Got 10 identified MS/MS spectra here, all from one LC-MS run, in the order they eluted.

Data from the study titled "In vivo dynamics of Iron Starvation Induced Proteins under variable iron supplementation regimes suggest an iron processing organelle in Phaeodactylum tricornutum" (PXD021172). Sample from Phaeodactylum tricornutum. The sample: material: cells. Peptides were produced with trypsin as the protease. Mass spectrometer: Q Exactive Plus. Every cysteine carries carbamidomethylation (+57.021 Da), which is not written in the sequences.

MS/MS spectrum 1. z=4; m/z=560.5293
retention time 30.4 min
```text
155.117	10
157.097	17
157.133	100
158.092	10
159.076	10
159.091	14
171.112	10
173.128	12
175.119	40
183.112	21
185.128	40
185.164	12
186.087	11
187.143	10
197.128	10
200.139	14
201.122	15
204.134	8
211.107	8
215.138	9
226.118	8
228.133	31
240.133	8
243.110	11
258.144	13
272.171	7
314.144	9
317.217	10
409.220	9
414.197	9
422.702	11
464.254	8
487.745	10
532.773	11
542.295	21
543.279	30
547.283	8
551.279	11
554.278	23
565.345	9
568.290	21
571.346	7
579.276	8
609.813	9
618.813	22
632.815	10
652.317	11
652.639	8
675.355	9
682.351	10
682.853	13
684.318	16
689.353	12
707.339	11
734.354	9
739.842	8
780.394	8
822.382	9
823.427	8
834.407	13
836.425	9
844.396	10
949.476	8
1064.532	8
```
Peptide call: AIVGANAFQHESGIHQDGM[+15.9949]IK - 90%
Annotation:
```text
155.117	10 = n/a
157.097	17 = n/a
157.133	100 = a2
158.092	10 = n/a
159.076	10 = n/a
159.091	14 = n/a
171.112	10 = n/a
173.128	12 = n/a
175.119	40 = n/a
183.112	21 = n/a
185.128	40 = b2
185.164	12 = n/a
186.087	11 = n/a
187.143	10 = n/a
197.128	10 = n/a
200.139	14 = n/a
201.122	15 = n/a
204.134	8 = n/a
211.107	8 = n/a
215.138	9 = n/a
226.118	8 = n/a
228.133	31 = VGA internal
240.133	8 = SGI-H2O internal
243.110	11 = GAN internal
258.144	13 = SGI internal
272.171	7 = n/a
314.144	9 = GANA internal
317.217	10 = n/a
409.220	9 = n/a
414.197	9 = n/a
422.702	11 = y7++
464.254	8 = y4
487.745	10 = n/a
532.773	11 = n/a
542.295	21 = n/a
543.279	30 = n/a
547.283	8 = n/a
551.279	11 = y10++
554.278	23 = b16+++
565.345	9 = n/a
568.290	21 = n/a
571.346	7 = n/a
579.276	8 = y5
609.813	9 = n/a
618.813	22 = n/a
632.815	10 = b13-H2O++
652.317	11 = n/a
652.639	8 = y18+++
675.355	9 = n/a
682.351	10 = n/a
682.853	13 = n/a
684.318	16 = y12++
689.353	12 = b14-H2O++
707.339	11 = y6
734.354	9 = n/a
739.842	8 = y13-NH3++
780.394	8 = y7-CH4SO
822.382	9 = n/a
823.427	8 = n/a
834.407	13 = n/a
836.425	9 = n/a
844.396	10 = y7
949.476	8 = n/a
1064.532	8 = n/a
```

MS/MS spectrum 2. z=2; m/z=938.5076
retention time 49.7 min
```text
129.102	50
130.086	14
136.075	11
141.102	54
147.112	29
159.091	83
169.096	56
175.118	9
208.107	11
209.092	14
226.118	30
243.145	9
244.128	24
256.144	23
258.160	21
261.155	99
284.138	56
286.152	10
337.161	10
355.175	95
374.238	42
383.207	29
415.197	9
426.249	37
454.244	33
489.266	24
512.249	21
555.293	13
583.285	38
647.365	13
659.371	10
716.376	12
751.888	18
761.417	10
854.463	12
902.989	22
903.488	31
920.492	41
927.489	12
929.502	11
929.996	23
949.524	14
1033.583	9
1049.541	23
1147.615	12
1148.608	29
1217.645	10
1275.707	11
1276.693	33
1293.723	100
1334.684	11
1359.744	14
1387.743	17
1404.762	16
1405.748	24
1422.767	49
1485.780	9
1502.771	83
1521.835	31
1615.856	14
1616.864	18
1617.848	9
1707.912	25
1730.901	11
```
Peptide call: APWVEPLRGPNGLDINK - 99%
Annotation:
```text
129.102	50 = y1-H2O
130.086	14 = y1-NH3
136.075	11 = n/a
141.102	54 = a2
147.112	29 = y1
159.091	83 = immonium W
169.096	56 = b2
175.118	9 = n/a
208.107	11 = n/a
209.092	14 = n/a
226.118	30 = n/a
243.145	9 = y2-H2O
244.128	24 = y2-NH3
256.144	23 = PW-CO internal
258.160	21 = WV-CO internal
261.155	99 = y2
284.138	56 = PW internal
286.152	10 = WV internal
337.161	10 = b3-H2O
355.175	95 = b3
374.238	42 = y3
383.207	29 = PWV internal
415.197	9 = WVE internal
426.249	37 = a4
454.244	33 = b4
489.266	24 = y4
512.249	21 = PWVE internal
555.293	13 = a5
583.285	38 = b5
647.365	13 = y12++
659.371	10 = y6
716.376	12 = n/a
751.888	18 = b14++
761.417	10 = y14++
854.463	12 = y15++
902.989	22 = y16++
903.488	31 = y16++ 13C
920.492	41 = n/a
927.489	12 = y9
929.502	11 = precursor-H2O++
929.996	23 = precursor-NH3++
949.524	14 = b8
1033.583	9 = n/a
1049.541	23 = n/a
1147.615	12 = n/a
1148.608	29 = n/a
1217.645	10 = b11
1275.707	11 = y12-H2O
1276.693	33 = y12-NH3
1293.723	100 = y12
1334.684	11 = n/a
1359.744	14 = a13
1387.743	17 = b13
1404.762	16 = y13-H2O
1405.748	24 = y13-NH3
1422.767	49 = y13
1485.780	9 = n/a
1502.771	83 = b14
1521.835	31 = y14
1615.856	14 = b15
1616.864	18 = b15 13C
1617.848	9 = n/a
1707.912	25 = y15
1730.901	11 = n/a
```

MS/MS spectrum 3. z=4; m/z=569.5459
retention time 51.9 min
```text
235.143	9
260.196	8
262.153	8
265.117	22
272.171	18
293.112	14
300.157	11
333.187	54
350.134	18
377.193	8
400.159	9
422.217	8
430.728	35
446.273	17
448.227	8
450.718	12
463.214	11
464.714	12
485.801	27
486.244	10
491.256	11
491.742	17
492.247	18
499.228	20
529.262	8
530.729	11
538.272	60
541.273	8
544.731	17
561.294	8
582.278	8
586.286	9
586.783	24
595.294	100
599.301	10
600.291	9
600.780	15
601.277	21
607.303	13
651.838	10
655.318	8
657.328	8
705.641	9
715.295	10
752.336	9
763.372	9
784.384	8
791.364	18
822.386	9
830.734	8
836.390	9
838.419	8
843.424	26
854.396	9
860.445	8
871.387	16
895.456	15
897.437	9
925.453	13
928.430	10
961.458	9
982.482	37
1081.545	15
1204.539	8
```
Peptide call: GVDFHVSEPLLVSGGDDYKIK - 90%
Annotation:
```text
235.143	9 = n/a
260.196	8 = y2
262.153	8 = n/a
265.117	22 = n/a
272.171	18 = n/a
293.112	14 = n/a
300.157	11 = n/a
333.187	54 = n/a
350.134	18 = n/a
377.193	8 = n/a
400.159	9 = n/a
422.217	8 = n/a
430.728	35 = n/a
446.273	17 = n/a
448.227	8 = y8++
450.718	12 = n/a
463.214	11 = n/a
464.714	12 = n/a
485.801	27 = n/a
486.244	10 = n/a
491.256	11 = n/a
491.742	17 = y9++
492.247	18 = y9++ 13C
499.228	20 = n/a
529.262	8 = n/a
530.729	11 = n/a
538.272	60 = n/a
541.273	8 = b10++
544.731	17 = n/a
561.294	8 = n/a
582.278	8 = n/a
586.286	9 = n/a
586.783	24 = n/a
595.294	100 = n/a
599.301	10 = n/a
600.291	9 = n/a
600.780	15 = n/a
601.277	21 = n/a
607.303	13 = n/a
651.838	10 = n/a
655.318	8 = b6
657.328	8 = n/a
705.641	9 = n/a
715.295	10 = n/a
752.336	9 = n/a
763.372	9 = n/a
784.384	8 = n/a
791.364	18 = n/a
822.386	9 = n/a
830.734	8 = n/a
836.390	9 = n/a
838.419	8 = y7
843.424	26 = n/a
854.396	9 = n/a
860.445	8 = y16++
871.387	16 = b8
895.456	15 = y8
897.437	9 = n/a
925.453	13 = n/a
928.430	10 = n/a
961.458	9 = n/a
982.482	37 = y9
1081.545	15 = b10
1204.539	8 = n/a
```

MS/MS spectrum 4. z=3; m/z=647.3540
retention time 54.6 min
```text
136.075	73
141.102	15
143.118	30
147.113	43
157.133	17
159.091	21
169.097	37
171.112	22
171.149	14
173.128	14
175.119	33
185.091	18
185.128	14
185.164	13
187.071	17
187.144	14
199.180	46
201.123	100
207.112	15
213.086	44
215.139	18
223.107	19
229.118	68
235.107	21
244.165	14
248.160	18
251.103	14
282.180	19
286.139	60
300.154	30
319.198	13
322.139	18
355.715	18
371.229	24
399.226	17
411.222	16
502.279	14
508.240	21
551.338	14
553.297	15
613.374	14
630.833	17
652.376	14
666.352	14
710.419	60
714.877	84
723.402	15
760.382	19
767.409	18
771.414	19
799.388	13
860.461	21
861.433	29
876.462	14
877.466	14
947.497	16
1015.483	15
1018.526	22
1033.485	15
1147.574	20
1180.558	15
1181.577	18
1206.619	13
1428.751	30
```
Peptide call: VEGIIPALESAHAVAYATK - 99%
Annotation:
```text
136.075	73 = immonium Y
141.102	15 = PA-CO internal
143.118	30 = GI-CO internal
147.113	43 = y1
157.133	17 = AL-CO internal
159.091	21 = n/a
169.097	37 = PA internal
171.112	22 = GI internal
171.149	14 = n/a
173.128	14 = n/a
175.119	33 = n/a
185.091	18 = n/a
185.128	14 = AL internal
185.164	13 = n/a
187.071	17 = EG internal
187.144	14 = n/a
199.180	46 = n/a
201.123	100 = a2
207.112	15 = AY-CO internal
213.086	44 = n/a
215.139	18 = n/a
223.107	19 = n/a
229.118	68 = b2
235.107	21 = AY internal
244.165	14 = n/a
248.160	18 = y2
251.103	14 = n/a
282.180	19 = IPA internal
286.139	60 = b3
300.154	30 = EGI internal
319.198	13 = y3
322.139	18 = n/a
355.715	18 = n/a
371.229	24 = a4
399.226	17 = b4
411.222	16 = PALE internal
502.279	14 = n/a
508.240	21 = n/a
551.338	14 = n/a
553.297	15 = y5
613.374	14 = n/a
630.833	17 = y12++
652.376	14 = n/a
666.352	14 = y13++
710.419	60 = n/a
714.877	84 = y14++
723.402	15 = y7
760.382	19 = n/a
767.409	18 = n/a
771.414	19 = y15++
799.388	13 = n/a
860.461	21 = y8
861.433	29 = n/a
876.462	14 = n/a
877.466	14 = n/a
947.497	16 = n/a
1015.483	15 = n/a
1018.526	22 = y10
1033.485	15 = n/a
1147.574	20 = y11
1180.558	15 = n/a
1181.577	18 = n/a
1206.619	13 = n/a
1428.751	30 = y14
```

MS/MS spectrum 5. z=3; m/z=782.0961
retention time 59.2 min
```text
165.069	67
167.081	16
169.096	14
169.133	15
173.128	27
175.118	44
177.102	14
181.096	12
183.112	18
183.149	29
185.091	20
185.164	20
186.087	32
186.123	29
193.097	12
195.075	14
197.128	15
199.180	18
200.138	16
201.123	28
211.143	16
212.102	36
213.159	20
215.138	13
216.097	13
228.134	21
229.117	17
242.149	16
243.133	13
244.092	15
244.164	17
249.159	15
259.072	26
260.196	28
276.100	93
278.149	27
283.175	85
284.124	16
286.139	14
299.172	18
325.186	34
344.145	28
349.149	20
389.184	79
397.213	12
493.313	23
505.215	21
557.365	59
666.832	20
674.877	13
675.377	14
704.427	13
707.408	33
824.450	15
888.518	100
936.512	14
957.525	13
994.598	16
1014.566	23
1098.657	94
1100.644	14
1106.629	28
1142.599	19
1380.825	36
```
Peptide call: M[+15.9949]QLYGQLNPGKPIPSFPSIIK - 90%
Annotation:
```text
165.069	67 = n/a
167.081	16 = n/a
169.096	14 = n/a
169.133	15 = n/a
173.128	27 = n/a
175.118	44 = n/a
177.102	14 = n/a
181.096	12 = n/a
183.112	18 = n/a
183.149	29 = n/a
185.091	20 = n/a
185.164	20 = n/a
186.087	32 = n/a
186.123	29 = n/a
193.097	12 = n/a
195.075	14 = n/a
197.128	15 = n/a
199.180	18 = n/a
200.138	16 = n/a
201.123	28 = n/a
211.143	16 = n/a
212.102	36 = b2-CH4SO
213.159	20 = n/a
215.138	13 = n/a
216.097	13 = n/a
228.134	21 = n/a
229.117	17 = n/a
242.149	16 = n/a
243.133	13 = n/a
244.092	15 = n/a
244.164	17 = n/a
249.159	15 = n/a
259.072	26 = b2-NH3
260.196	28 = y2
276.100	93 = b2
278.149	27 = n/a
283.175	85 = PGK internal
284.124	16 = n/a
286.139	14 = n/a
299.172	18 = GQL internal
325.186	34 = b3-CH4SO
344.145	28 = n/a
349.149	20 = YGQ internal
389.184	79 = b3
397.213	12 = n/a
493.313	23 = PGKPI internal
505.215	21 = n/a
557.365	59 = y5
666.832	20 = n/a
674.877	13 = n/a
675.377	14 = n/a
704.427	13 = y6
707.408	33 = n/a
824.450	15 = n/a
888.518	100 = y8
936.512	14 = n/a
957.525	13 = n/a
994.598	16 = n/a
1014.566	23 = n/a
1098.657	94 = y10
1100.644	14 = n/a
1106.629	28 = n/a
1142.599	19 = n/a
1380.825	36 = y13
```

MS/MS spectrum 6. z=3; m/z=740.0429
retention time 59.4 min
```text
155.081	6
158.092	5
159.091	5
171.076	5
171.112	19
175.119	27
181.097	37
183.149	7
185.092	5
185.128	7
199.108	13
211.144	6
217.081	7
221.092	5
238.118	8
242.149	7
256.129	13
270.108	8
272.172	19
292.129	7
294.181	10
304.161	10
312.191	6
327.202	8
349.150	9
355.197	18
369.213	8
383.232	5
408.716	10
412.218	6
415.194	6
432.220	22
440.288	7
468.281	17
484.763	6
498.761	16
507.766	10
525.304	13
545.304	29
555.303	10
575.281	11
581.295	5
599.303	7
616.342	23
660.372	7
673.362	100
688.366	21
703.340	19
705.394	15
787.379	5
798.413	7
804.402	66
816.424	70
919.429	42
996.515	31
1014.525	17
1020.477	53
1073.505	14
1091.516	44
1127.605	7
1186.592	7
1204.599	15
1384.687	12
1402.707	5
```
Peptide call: IPSAVGYQPTLATDMGALQER - 98%
Annotation:
```text
155.081	6 = n/a
158.092	5 = y1-NH3
159.091	5 = n/a
171.076	5 = n/a
171.112	19 = AV internal
175.119	27 = y1
181.097	37 = PT-H2O internal
183.149	7 = a2
185.092	5 = PS internal
185.128	7 = LA internal
199.108	13 = PT internal
211.144	6 = b2
217.081	7 = TD internal
221.092	5 = GY internal
238.118	8 = PSA-H2O internal
242.149	7 = LQ internal
256.129	13 = PSA internal
270.108	8 = n/a
272.172	19 = n/a
292.129	7 = YQ internal
294.181	10 = PTL-H2O internal
304.161	10 = y2
312.191	6 = PTL internal
327.202	8 = n/a
349.150	9 = GYQ internal
355.197	18 = PSAV internal
369.213	8 = b4
383.232	5 = n/a
408.716	10 = n/a
412.218	6 = PSAVG internal
415.194	6 = y3-NH3
432.220	22 = y3
440.288	7 = a5
468.281	17 = b5
484.763	6 = n/a
498.761	16 = n/a
507.766	10 = n/a
525.304	13 = b6
545.304	29 = y4
555.303	10 = n/a
575.281	11 = PSAVGY internal
581.295	5 = n/a
599.303	7 = PTLATD internal
616.342	23 = y5
660.372	7 = a7
673.362	100 = y6
688.366	21 = b7
703.340	19 = n/a
705.394	15 = n/a
787.379	5 = y7-NH3
798.413	7 = b8-H2O
804.402	66 = y7
816.424	70 = b8
919.429	42 = y8
996.515	31 = b10-H2O
1014.525	17 = b10
1020.477	53 = y9
1073.505	14 = y10-H2O
1091.516	44 = y10
1127.605	7 = b11
1186.592	7 = y11-H2O
1204.599	15 = y11
1384.687	12 = y13-H2O
1402.707	5 = y13
```

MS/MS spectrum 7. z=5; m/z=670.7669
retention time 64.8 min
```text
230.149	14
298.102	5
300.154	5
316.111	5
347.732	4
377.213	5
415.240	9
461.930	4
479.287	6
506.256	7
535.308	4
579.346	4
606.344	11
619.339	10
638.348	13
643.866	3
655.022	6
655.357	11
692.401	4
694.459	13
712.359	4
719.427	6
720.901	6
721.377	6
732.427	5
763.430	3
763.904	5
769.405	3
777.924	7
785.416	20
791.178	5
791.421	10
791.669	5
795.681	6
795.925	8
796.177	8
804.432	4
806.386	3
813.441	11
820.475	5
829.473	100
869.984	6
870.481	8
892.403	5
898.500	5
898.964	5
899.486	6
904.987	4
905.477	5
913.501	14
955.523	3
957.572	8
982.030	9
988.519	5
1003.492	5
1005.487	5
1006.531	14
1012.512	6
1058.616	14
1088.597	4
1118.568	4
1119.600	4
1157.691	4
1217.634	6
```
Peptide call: AVEADYGKIDILVHSLANGPEVTKPLLETTR - 99%
Annotation:
```text
230.149	14 = TK internal
298.102	5 = EAD-H2O internal
300.154	5 = b3
316.111	5 = EAD internal
347.732	4 = n/a
377.213	5 = y3
415.240	9 = y7++
461.930	4 = y12+++
479.287	6 = y8++
506.256	7 = y4
535.308	4 = n/a
579.346	4 = y10++
606.344	11 = n/a
619.339	10 = y5
638.348	13 = n/a
643.866	3 = y11++
655.022	6 = y18+++
655.357	11 = y18+++ 13C
692.401	4 = y12++
694.459	13 = n/a
712.359	4 = n/a
719.427	6 = n/a
720.901	6 = y13++
721.377	6 = n/a
732.427	5 = y6
763.430	3 = y21+++
763.904	5 = n/a
769.405	3 = y14-NH3++
777.924	7 = y14++
785.416	20 = n/a
791.178	5 = n/a
791.421	10 = n/a
791.669	5 = n/a
795.681	6 = n/a
795.925	8 = n/a
796.177	8 = n/a
804.432	4 = y15-H2O++
806.386	3 = n/a
813.441	11 = y15++
820.475	5 = n/a
829.473	100 = y7
869.984	6 = y16++
870.481	8 = y16++ 13C
892.403	5 = n/a
898.500	5 = n/a
898.964	5 = n/a
899.486	6 = n/a
904.987	4 = y17-NH3++
905.477	5 = n/a
913.501	14 = y17++
955.523	3 = n/a
957.572	8 = y8
982.030	9 = y18++
988.519	5 = n/a
1003.492	5 = n/a
1005.487	5 = n/a
1006.531	14 = n/a
1012.512	6 = n/a
1058.616	14 = y9
1088.597	4 = n/a
1118.568	4 = n/a
1119.600	4 = n/a
1157.691	4 = y10
1217.634	6 = n/a
```

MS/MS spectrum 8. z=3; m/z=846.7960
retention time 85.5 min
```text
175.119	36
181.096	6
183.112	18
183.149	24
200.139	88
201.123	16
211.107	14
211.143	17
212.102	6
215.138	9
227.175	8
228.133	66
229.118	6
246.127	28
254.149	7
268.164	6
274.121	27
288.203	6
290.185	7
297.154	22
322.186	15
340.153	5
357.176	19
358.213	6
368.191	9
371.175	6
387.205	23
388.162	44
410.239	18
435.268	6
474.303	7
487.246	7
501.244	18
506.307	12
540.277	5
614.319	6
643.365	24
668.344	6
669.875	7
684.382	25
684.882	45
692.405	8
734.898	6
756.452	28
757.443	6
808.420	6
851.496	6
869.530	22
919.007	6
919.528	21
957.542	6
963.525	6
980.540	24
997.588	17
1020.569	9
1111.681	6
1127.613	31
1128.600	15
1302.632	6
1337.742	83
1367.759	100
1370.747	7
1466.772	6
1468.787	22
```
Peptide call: NICLLAGGTGLTPCLQILHAIFR - 99%
Annotation:
```text
175.119	36 = y1
181.096	6 = n/a
183.112	18 = n/a
183.149	24 = n/a
200.139	88 = a2
201.123	16 = n/a
211.107	14 = b2-NH3
211.143	17 = n/a
212.102	6 = n/a
215.138	9 = LT internal
227.175	8 = LL internal
228.133	66 = b2
229.118	6 = n/a
246.127	28 = IC-CO internal
254.149	7 = n/a
268.164	6 = n/a
274.121	27 = IC internal
288.203	6 = n/a
290.185	7 = n/a
297.154	22 = n/a
322.186	15 = y2
340.153	5 = n/a
357.176	19 = n/a
358.213	6 = n/a
368.191	9 = n/a
371.175	6 = PCL internal
387.205	23 = ICL internal
388.162	44 = b3
410.239	18 = n/a
435.268	6 = y3
474.303	7 = n/a
487.246	7 = n/a
501.244	18 = b4
506.307	12 = y4
540.277	5 = n/a
614.319	6 = n/a
643.365	24 = y5
668.344	6 = b6-NH3
669.875	7 = n/a
684.382	25 = y11++
684.882	45 = n/a
692.405	8 = n/a
734.898	6 = y12++
756.452	28 = y6
757.443	6 = n/a
808.420	6 = n/a
851.496	6 = n/a
869.530	22 = y7
919.007	6 = n/a
919.528	21 = n/a
957.542	6 = n/a
963.525	6 = n/a
980.540	24 = n/a
997.588	17 = y8
1020.569	9 = n/a
1111.681	6 = n/a
1127.613	31 = n/a
1128.600	15 = n/a
1302.632	6 = n/a
1337.742	83 = n/a
1367.759	100 = y11
1370.747	7 = n/a
1466.772	6 = n/a
1468.787	22 = y12
```

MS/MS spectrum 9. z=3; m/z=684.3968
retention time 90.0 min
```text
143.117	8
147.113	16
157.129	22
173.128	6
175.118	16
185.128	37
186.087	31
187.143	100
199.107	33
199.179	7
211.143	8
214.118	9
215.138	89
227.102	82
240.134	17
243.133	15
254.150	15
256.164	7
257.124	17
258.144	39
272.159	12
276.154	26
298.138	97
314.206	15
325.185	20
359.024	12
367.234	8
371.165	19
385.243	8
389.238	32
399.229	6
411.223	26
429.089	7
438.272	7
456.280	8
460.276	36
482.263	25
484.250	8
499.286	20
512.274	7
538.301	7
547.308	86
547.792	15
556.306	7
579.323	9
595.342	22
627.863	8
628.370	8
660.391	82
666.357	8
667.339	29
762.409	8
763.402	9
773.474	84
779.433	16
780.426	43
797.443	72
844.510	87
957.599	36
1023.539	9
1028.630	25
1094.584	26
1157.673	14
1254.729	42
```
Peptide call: TLVNAGQLPEALALLSALEK - 99%
Annotation:
```text
143.117	8 = n/a
147.113	16 = y1
157.129	22 = n/a
173.128	6 = n/a
175.118	16 = n/a
185.128	37 = AL internal
186.087	31 = NA internal
187.143	100 = a2
199.107	33 = PE-CO internal
199.179	7 = n/a
211.143	8 = LP internal
214.118	9 = VN internal
215.138	89 = b2
227.102	82 = PE internal
240.134	17 = n/a
243.133	15 = LE internal
254.150	15 = LSA-H2O internal
256.164	7 = ALA internal
257.124	17 = AGQ internal
258.144	39 = y2-H2O
272.159	12 = LSA internal
276.154	26 = y2
298.138	97 = PEA internal
314.206	15 = b3
325.185	20 = n/a
359.024	12 = n/a
367.234	8 = n/a
371.165	19 = NAGQ internal
385.243	8 = ALLS internal
389.238	32 = y3
399.229	6 = n/a
411.223	26 = b4-NH3
429.089	7 = n/a
438.272	7 = n/a
456.280	8 = n/a
460.276	36 = y4
482.263	25 = b5-NH3
484.250	8 = n/a
499.286	20 = b5
512.274	7 = n/a
538.301	7 = b6-H2O
547.308	86 = y5
547.792	15 = n/a
556.306	7 = b6
579.323	9 = n/a
595.342	22 = PEALAL internal
627.863	8 = y12++
628.370	8 = y12++ 13C
660.391	82 = y6
666.357	8 = b7-H2O
667.339	29 = b7-NH3
762.409	8 = n/a
763.402	9 = n/a
773.474	84 = y7
779.433	16 = b8-H2O
780.426	43 = b8-NH3
797.443	72 = b8
844.510	87 = y8
957.599	36 = y9
1023.539	9 = b10
1028.630	25 = y10
1094.584	26 = b11
1157.673	14 = y11
1254.729	42 = y12
```

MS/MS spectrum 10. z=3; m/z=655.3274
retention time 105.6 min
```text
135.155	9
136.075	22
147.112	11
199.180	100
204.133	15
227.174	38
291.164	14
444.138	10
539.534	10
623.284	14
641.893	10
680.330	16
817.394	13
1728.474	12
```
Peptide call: IIIDTYGGWGAHGGGAFSGK - 90%
Annotation:
```text
135.155	9 = n/a
136.075	22 = immonium Y
147.112	11 = y1
199.180	100 = a2
204.133	15 = y2
227.174	38 = b2
291.164	14 = y3
444.138	10 = n/a
539.534	10 = n/a
623.284	14 = y14++
641.893	10 = n/a
680.330	16 = y8
817.394	13 = y9
1728.474	12 = n/a
```